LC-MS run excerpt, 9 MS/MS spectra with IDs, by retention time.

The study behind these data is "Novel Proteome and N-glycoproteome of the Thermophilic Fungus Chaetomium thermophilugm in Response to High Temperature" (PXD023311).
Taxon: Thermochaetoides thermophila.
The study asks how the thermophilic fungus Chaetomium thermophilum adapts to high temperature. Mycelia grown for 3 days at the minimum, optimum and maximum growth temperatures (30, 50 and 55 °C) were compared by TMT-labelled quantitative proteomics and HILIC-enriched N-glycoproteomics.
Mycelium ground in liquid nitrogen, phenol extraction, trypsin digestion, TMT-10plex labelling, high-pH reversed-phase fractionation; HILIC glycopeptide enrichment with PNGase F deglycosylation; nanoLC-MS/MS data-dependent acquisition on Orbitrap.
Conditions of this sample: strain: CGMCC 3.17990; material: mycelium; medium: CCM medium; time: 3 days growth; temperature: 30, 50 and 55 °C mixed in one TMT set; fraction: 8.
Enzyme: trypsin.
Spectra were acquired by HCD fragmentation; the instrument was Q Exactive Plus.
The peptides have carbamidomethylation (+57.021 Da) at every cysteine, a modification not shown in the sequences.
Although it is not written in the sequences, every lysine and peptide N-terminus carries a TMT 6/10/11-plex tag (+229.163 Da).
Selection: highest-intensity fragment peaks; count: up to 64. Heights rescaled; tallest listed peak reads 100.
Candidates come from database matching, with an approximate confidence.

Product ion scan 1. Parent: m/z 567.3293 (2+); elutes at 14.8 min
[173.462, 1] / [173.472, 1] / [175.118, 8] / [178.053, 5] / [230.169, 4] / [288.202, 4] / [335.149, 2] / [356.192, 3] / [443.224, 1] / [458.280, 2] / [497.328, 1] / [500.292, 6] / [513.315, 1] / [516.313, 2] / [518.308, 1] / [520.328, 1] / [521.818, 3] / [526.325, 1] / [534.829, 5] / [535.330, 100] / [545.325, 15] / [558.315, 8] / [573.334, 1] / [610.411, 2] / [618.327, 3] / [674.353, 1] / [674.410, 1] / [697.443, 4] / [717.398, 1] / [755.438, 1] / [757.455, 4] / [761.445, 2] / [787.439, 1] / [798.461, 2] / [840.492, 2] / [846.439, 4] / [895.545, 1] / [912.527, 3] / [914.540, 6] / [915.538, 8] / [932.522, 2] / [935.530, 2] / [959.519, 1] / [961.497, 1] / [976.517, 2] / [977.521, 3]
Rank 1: M(+15.99)ALLSPTR
Posterior probability: 0.90
Other possibilities: nothing close
Mods: oxidation on M1; Bond coverage: 5 of 7; Protein's organism: Chaetomium thermophilum
Peak assignments: 175.12 y1; 573.33 y5; 757.46 y7; 674.41 b4; 761.45 b5; 356.19 y3-NH3; 443.22 y4-NH3; 497.33 b3-CH4SO; 610.41 b4-CH4SO; 697.44 b5-CH4SO; 895.55 b7-CH4SO; 535.33 prec-CH4SO^2; 230.17 tag ion

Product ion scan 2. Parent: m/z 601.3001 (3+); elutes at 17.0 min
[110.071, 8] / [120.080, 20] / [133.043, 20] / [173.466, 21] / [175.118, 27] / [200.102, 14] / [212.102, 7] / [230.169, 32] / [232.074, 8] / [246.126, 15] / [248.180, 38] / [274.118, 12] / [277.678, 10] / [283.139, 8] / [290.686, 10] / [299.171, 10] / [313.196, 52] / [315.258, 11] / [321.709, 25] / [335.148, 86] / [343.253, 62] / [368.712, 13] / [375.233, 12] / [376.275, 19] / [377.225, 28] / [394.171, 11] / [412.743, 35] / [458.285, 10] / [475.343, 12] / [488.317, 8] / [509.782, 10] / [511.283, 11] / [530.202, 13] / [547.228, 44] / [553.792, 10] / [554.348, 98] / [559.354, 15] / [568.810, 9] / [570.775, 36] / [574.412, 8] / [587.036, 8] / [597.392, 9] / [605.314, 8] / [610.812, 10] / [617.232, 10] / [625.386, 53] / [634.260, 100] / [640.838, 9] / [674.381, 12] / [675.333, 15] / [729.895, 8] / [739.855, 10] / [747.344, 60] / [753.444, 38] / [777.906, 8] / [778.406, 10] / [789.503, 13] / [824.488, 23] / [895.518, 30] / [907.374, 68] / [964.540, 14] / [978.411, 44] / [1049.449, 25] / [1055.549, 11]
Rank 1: IPNAQAACISPDCR
Posterior probability: 0.99
Other possibilities: nothing close
Mods: only the fixed ones; Bond coverage: 11 of 13; Protein's organism: Chaetomium thermophilum
Peak assignments: 175.12 y1; 335.15 y2; 547.23 y4; 274.12 y4^2; 634.26 y5; 747.34 y6; 907.37 y7; 978.41 y8; 1049.45 y9; 343.25 b1; 554.35 b3; 625.39 b4; 753.44 b5; 824.49 b6; 895.52 b7; 1055.55 b8; 530.20 y4-NH3; 617.23 y5-NH3; 315.26 a1; 597.39 a4; 200.10 internal AQ; 212.10 internal PN; 232.07 internal AC; 283.14 internal PNA; 133.04 immonium C(cam); 230.17 tag ion

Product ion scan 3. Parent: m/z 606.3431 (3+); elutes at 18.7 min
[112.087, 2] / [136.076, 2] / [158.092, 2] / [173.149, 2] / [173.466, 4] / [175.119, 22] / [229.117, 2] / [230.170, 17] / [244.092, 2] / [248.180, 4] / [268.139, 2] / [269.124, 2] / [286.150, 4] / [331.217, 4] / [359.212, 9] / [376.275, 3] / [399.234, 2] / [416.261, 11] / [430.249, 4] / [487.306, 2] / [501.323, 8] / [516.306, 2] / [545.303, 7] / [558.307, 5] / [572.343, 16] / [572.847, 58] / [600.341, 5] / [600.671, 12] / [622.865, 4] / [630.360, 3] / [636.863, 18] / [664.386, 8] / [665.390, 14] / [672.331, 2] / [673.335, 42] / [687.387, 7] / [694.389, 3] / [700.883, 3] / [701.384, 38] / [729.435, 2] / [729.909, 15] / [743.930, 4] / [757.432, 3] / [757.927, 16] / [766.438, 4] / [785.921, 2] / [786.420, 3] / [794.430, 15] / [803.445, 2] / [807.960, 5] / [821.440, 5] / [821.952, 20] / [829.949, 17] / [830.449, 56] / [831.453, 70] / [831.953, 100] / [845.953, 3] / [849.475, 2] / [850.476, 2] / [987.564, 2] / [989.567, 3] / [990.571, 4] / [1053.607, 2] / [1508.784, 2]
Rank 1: EAQDLKEELQR
Posterior probability: 0.99
Other possibilities: nothing close
Mods: only the fixed ones; Bond coverage: 10 of 10; Protein's organism: Chaetomium thermophilum
Peak assignments: 175.12 y1; 416.26 y3; 545.30 y4; 516.31 y6^2; 572.85 y7^2; 630.36 y8^2; 694.39 y9^2; 729.91 y10^2; 359.21 b1; 430.25 b2; 558.31 b3; 673.34 b4; 786.42 b5; 572.34 b6^2; 636.86 b7^2; 701.38 b8^2; 757.93 b9^2; 821.95 b10^2; 158.09 y1-NH3; 286.15 y2-NH3; 399.23 y3-NH3; 331.22 a1; 600.34 prec-H2O^3; 600.67 prec-NH3^3; 229.12 internal DL; 244.09 internal QD; 487.31 internal KE; 729.44 internal LKEE; 112.09 immonium R-NH3; 230.17 tag ion

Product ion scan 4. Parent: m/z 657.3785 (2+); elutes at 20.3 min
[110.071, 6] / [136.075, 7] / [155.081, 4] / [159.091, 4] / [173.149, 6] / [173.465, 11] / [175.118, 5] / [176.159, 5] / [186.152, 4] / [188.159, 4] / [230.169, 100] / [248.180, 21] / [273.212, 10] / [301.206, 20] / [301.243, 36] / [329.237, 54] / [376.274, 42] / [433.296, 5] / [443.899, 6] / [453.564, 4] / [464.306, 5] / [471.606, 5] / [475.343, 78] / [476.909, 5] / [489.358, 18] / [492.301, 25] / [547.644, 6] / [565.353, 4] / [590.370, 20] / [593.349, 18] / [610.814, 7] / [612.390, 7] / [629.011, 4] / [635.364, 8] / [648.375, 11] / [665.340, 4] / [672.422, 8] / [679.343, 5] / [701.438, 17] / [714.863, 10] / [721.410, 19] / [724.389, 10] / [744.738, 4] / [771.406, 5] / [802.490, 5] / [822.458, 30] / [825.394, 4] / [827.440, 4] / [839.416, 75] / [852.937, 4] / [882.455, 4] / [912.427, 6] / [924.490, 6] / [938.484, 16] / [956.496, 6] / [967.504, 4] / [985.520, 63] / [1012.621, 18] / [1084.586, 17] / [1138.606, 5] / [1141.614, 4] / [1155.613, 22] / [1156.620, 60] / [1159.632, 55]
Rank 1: VYTMDVK
Posterior probability: 0.99
Other possibilities: nothing close
Mods: only the fixed ones; Bond coverage: 6 of 6; Protein's organism: Chaetomium thermophilum
Peak assignments: 376.27 y1; 475.34 y2; 590.37 y3; 721.41 y4; 822.46 y5; 985.52 y6; 329.24 b1; 492.30 b2; 593.35 b3; 724.39 b4; 839.42 b5; 938.48 b6; 967.50 y6-H2O; 301.24 a1; 464.31 a2; 565.35 a3; 648.38 prec-H2O^2; 136.08 immonium Y; 230.17 tag ion

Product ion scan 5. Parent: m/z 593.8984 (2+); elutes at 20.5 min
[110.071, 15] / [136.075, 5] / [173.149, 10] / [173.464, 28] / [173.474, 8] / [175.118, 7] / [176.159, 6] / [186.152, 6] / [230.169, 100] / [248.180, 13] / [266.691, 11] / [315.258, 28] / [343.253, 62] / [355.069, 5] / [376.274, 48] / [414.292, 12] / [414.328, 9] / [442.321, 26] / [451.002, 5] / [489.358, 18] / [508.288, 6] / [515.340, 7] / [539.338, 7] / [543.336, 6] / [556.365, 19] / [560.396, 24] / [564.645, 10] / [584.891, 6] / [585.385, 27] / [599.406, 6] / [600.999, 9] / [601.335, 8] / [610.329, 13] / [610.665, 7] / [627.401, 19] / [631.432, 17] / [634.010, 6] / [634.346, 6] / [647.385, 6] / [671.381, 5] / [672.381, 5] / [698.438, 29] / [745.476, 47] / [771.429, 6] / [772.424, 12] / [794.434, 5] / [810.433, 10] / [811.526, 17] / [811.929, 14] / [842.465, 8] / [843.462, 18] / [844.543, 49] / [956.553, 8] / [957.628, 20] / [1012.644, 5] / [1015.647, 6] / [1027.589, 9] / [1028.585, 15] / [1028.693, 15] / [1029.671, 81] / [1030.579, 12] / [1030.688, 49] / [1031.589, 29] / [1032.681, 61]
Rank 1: LVNAALK
Posterior probability: 0.99
Other possibilities: nothing close
Mods: only the fixed ones; Bond coverage: 6 of 6
Peak assignments: 376.27 y1; 489.36 y2; 560.40 y3; 631.43 y4; 745.48 y5; 844.54 y6; 343.25 b1; 442.32 b2; 556.37 b3; 627.40 b4; 698.44 b5; 811.53 b6; 539.34 b3-NH3; 315.26 a1; 414.33 a2; 599.41 a4; 584.89 prec-H2O^2; 585.39 prec-NH3^2; 230.17 tag ion

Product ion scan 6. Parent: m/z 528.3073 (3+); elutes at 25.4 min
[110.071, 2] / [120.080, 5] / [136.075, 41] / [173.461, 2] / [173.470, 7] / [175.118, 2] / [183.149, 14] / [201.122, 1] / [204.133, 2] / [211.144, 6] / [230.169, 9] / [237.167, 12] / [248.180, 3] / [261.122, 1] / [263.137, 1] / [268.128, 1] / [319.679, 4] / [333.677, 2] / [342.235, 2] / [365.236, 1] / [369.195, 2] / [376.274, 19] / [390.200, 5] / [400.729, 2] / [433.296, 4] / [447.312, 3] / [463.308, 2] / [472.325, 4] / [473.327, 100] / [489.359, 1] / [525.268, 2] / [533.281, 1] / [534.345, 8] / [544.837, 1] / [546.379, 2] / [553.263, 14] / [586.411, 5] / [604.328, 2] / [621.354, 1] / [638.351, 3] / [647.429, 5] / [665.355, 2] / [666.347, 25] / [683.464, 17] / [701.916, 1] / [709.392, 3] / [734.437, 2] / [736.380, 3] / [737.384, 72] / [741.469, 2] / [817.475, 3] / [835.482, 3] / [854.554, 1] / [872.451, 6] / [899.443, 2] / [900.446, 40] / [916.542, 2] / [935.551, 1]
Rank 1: CYIAYPLPK
Posterior probability: 0.99
Other possibilities: nothing close
Mods: only the fixed ones; Bond coverage: 8 of 8; Protein's organism: Chaetomium thermophilum
Peak assignments: 376.27 y1; 473.33 y2; 237.17 y2^2; 586.41 y3; 683.46 y4; 342.24 y4^2; 390.20 b1; 553.26 b2; 666.35 b3; 737.38 b4; 900.45 b5; 525.27 a2; 638.35 a3; 709.39 a4; 872.45 a5; 183.15 internal PL-CO; 211.14 internal PL; 261.12 internal YP; 136.08 immonium Y; 230.17 tag ion

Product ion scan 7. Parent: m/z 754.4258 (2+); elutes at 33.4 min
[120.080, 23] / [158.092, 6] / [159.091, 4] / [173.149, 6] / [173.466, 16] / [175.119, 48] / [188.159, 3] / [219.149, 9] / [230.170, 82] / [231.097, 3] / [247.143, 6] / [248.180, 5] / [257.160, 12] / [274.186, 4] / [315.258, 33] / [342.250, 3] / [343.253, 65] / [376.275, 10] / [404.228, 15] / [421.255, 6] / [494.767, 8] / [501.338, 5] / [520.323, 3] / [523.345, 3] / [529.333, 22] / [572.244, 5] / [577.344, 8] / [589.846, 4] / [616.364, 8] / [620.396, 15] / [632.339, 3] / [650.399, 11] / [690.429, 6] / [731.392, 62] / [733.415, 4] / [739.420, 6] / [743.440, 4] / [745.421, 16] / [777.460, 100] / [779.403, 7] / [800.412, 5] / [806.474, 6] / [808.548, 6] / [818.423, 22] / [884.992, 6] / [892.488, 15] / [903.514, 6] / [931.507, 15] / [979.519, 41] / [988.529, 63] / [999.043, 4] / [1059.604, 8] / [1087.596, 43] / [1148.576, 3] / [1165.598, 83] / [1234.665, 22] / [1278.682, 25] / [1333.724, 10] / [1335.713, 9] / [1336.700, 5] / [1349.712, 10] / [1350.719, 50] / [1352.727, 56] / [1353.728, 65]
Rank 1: LWSDSLGVFVR
Posterior probability: 0.99
Other possibilities: nothing close
Mods: only the fixed ones; Bond coverage: 10 of 10; Protein's organism: Chaetomium thermophilum
Peak assignments: 175.12 y1; 274.19 y2; 421.26 y3; 520.32 y4; 577.34 y5; 690.43 y6; 777.46 y7; 892.49 y8; 979.52 y9; 1165.60 y10; 343.25 b1; 529.33 b2; 616.36 b3; 731.39 b4; 818.42 b5; 931.51 b6; 988.53 b7; 1087.60 b8; 1234.67 b9; 1333.72 b10; 158.09 y1-NH3; 257.16 y2-NH3; 404.23 y3-NH3; 1148.58 y10-NH3; 800.41 b5-H2O; 315.26 a1; 501.34 a2; 903.51 a6; 1059.60 a8; 745.42 prec-H2O^2; 219.15 internal VF-CO; 247.14 internal VF; 120.08 immonium F; 159.09 immonium W; 230.17 tag ion

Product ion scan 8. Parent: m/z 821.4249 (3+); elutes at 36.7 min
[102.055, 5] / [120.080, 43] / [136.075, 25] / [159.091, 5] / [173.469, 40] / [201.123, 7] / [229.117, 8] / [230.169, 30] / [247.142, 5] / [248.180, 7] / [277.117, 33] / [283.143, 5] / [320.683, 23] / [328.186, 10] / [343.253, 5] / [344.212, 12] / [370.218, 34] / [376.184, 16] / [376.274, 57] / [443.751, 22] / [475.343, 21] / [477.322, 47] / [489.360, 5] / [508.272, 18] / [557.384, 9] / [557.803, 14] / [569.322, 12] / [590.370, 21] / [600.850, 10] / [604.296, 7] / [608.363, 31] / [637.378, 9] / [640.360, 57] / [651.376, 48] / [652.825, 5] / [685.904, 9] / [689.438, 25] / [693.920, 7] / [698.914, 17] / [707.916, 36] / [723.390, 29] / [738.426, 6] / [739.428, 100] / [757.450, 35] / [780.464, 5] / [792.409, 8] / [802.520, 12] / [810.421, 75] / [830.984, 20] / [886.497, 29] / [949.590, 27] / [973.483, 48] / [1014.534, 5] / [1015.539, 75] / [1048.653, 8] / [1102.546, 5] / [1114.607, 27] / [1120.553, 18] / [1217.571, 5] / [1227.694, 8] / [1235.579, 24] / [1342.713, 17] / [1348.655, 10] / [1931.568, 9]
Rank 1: NPQAVFEVLDFYSDMTK
Posterior probability: 0.99
Other possibilities: nothing close
Mods: only the fixed ones; Bond coverage: 15 of 16; Protein's organism: Chaetomium thermophilum
Peak assignments: 376.27 y1; 477.32 y2; 608.36 y3; 723.39 y4; 810.42 y5; 973.48 y6; 1120.55 y7; 1235.58 y8; 1348.66 y9; 344.21 b1; 569.32 b3; 640.36 b4; 739.43 b5; 886.50 b6; 1015.54 b7; 1114.61 b8; 1227.69 b9; 1342.71 b10; 792.41 y5-H2O; 1102.55 y7-H2O; 1217.57 y8-H2O; 201.12 internal EV-CO; 229.12 internal EV; 247.14 internal VF; 277.12 internal FE; 328.19 internal VLD; 376.18 internal VFE; 102.06 immonium E; 120.08 immonium F; 136.08 immonium Y; 230.17 tag ion

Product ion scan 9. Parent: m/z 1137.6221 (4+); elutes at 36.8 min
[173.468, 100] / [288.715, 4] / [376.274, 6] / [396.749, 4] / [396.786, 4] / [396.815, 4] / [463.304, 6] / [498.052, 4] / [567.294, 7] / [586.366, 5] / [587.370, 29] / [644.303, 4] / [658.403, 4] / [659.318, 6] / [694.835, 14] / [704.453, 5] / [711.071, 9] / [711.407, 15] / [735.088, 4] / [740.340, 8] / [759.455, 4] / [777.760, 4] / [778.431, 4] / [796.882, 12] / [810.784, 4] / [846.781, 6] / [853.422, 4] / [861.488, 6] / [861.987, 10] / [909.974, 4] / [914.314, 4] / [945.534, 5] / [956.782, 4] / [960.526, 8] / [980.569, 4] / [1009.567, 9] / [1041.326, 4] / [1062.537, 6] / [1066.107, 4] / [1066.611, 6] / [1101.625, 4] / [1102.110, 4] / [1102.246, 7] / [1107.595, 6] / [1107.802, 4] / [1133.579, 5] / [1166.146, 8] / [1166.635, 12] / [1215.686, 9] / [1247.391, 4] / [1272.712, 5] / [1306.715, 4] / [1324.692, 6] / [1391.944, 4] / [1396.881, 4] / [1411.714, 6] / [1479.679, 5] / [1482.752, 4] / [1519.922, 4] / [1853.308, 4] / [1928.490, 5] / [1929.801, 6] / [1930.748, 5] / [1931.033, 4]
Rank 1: LAPQKDWPVNNPAQLAEVLSALEAVQAQFNSTAPGGK
Posterior probability: 0.90
Other possibilities: nothing close
Mods: only the fixed ones; Bond coverage: 13 of 36; Protein's organism: Chaetomium thermophilum
Peak assignments: 376.27 y1; 587.37 y4; 658.40 y5; 759.46 y6; 960.53 y8; 1107.60 y9; 861.49 b11^2; 945.53 b13^2; 1009.57 b14^2; 1066.11 b15^2; 1101.63 b16^2; 1166.15 b17^2; 1215.69 b18^2; 861.99 b11^2 iso1; 1066.61 b15^2 iso1
Likely interfering peptide: NMITGTSQADCAILIIASGTGEFEAGISK (3+, m/z 1138.59): 463.30 y2; 704.45 y5; 1062.54 b8; 1133.58 b9; 1324.69 y11; 1479.68 b12; 1482.75 y13